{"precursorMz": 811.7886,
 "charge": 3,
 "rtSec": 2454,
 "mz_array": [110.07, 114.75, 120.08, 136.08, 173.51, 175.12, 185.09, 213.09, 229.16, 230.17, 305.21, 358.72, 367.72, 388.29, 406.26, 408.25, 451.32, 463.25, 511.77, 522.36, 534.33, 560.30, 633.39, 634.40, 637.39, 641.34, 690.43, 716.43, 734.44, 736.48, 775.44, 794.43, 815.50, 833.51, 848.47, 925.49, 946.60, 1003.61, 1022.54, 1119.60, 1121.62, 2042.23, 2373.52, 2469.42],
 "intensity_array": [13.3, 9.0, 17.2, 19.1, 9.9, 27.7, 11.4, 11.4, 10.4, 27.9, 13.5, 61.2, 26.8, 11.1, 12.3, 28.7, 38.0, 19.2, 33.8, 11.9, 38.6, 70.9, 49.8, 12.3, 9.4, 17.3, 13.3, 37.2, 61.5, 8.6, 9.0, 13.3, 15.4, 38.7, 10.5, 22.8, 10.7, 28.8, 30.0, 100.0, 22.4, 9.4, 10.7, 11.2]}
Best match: [TMTpro]-TQVTVLGVPDPPGNLHLSER 99%
Monoisotopic mass: 2432.3348 Da | Matched intensity: 64% | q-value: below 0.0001 | Protein match: Neural cell adhesion molecule L1-like protein (Chl1, P70232) | Taxon: Mus musculus | Residues the ladder does not order: V8-D10, G13-L15, H16-E19
Fragment matches:
H immonium 110.07
y1 175.12
internal PD-CO 185.09
internal PD 213.09
cleaved tag 305.21
b1 406.26
y8²⁺ 463.25
y9²⁺ 511.77
b2 534.33
y10²⁺ 560.30
b3 633.39
y5 641.34
b4-H2O 716.43
b4 734.44
b5-H2O 815.50
b5 833.51
y8 925.49
b6 946.60
b7 1003.61
y9 1022.54
y10 1119.60
b19-NH3²⁺ 1121.62

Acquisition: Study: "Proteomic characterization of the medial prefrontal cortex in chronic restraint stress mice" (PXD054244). The sample analysed here came from Mus musculus. Digestion was done with trypsin. Instrument = Orbitrap Fusion Lumos.